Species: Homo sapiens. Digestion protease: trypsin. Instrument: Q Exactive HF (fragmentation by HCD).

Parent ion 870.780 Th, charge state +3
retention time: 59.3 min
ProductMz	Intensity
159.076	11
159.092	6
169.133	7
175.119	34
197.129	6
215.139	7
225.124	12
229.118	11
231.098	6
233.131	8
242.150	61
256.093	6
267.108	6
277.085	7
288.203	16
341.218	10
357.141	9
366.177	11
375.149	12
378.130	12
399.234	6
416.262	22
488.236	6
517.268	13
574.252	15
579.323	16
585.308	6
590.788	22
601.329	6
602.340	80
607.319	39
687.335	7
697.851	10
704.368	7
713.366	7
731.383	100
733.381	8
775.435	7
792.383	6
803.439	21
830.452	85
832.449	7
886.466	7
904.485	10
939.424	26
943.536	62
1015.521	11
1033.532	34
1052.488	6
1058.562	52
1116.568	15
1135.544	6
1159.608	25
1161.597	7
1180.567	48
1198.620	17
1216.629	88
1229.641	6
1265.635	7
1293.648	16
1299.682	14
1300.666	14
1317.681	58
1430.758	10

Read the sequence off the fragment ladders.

The precursor m/z of 870.780 at charge 3+ translates to a neutral mass of 2609.318 Da.

Reading from the C-terminal end, the y series starts at water plus a proton (19.018):
y1 175.119: +156.101 = R
y2 288.203: +113.084 = L/I
y3 416.262: +128.059 = Q
y4 602.340: +186.078 = W
y5 731.383: +129.043 = E
y6 830.452: +99.069 = V
y7 943.536: +113.084 = L/I
y8 1058.562: +115.026 = D
y9 1159.608: +101.046 = T
y10 1216.629: +57.021 = G
y11 1317.681: +101.052 = T
y12 1430.758: +113.077 = L/I
The last y ion falls 1179.57 short of MH+, which corresponds to a gap, not read here

b ions read from the N-terminal end; the starting point is a proton (1.007):
b2 242.150: +241.143 = a gap that fits L/I + Q (order open)
b3 341.218: +99.068 = V
b5 607.319: +266.101 = a gap that fits E + H (order open)
b6 704.368: +97.049 = P
b7 803.439: +99.071 = V
b8 904.485: +101.046 = T
b9 1033.532: +129.047 = E
b10 1180.567: +147.035 = M(+15.99)
b11 1293.648: +113.081 = L/I

Putting the steps together: [241.143 Da]V[266.101 Da]PVTEM[Oxidation]LTGTDLVEWQLR. This is not a full sequence. Read L as L or I.

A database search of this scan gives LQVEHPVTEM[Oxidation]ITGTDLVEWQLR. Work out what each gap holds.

241.143 = LQ (calculated 241.143)
266.101 = EH (calculated 266.102)
The whole peptide comes to 2609.316 Da, against 2609.318 measured.

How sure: very high
Peak identities: y1 +R at 175.119; y2 +L at 288.203; y3 +Q at 416.262; y4 +W at 602.340; y5 +E at 731.383; y6 +V at 830.452; y7 +L at 943.536; y8 +D at 1058.562; y9 +T at 1159.608; y10 +G at 1216.629; y11 +T at 1317.681; y12 +I at 1430.758; b2 +LQ at 242.150; b3 +V at 341.218; b5 +EH at 607.319; b6 +P at 704.368; b7 +V at 803.439; b8 +T at 904.485; b9 +E at 1033.532; b9++ at 517.268; b10 +M[Oxidation] at 1180.567; b10++ at 590.788; b11 +I at 1293.648; b12++ +T at 697.851; y3-NH3 at 399.234; y4-NH3 at 585.308; y5-H2O at 713.366; y10-H2O at 1198.620; b2-NH3 at 225.124; b9-H2O at 1015.521; b10-CH4SO at 1116.568; a5 at 579.323; int TG at 159.076; int PV-CO at 169.133; int PV at 197.129; int IT at 215.139; int VE at 229.118; int TE at 231.098; int EH at 267.108; int EM[Oxidation] at 277.085; int VEH at 366.177; int TGTD at 375.149; int TEM[Oxidation] at 378.130; int PVTEM[Oxidation] at 574.252; int PVTEM[Oxidation]I at 687.335; Imm-W at 159.092